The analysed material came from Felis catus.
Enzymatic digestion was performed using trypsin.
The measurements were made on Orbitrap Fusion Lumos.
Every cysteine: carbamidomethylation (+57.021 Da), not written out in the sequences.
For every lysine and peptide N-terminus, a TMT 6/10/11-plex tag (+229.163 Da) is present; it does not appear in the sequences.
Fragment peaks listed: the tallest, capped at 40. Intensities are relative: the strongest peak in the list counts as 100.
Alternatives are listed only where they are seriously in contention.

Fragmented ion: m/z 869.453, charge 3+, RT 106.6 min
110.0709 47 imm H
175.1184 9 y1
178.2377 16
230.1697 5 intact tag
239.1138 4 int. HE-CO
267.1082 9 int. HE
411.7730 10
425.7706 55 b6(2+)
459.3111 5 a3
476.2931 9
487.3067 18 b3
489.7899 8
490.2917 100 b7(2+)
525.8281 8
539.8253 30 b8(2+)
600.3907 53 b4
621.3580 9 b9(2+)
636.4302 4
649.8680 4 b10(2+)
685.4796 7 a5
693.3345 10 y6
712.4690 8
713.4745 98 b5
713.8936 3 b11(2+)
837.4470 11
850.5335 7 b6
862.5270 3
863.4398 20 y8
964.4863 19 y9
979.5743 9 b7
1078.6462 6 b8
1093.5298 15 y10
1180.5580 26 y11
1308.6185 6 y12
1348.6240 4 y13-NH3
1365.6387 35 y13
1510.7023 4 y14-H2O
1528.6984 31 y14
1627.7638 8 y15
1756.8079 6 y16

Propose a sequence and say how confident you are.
{"TGVLLHEVYGQSETGISCGTLR": "99%"}

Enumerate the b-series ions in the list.
b3, b4, b5, b6, b7, b8, b9, b10 and b11.

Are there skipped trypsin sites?
Zero missed sites.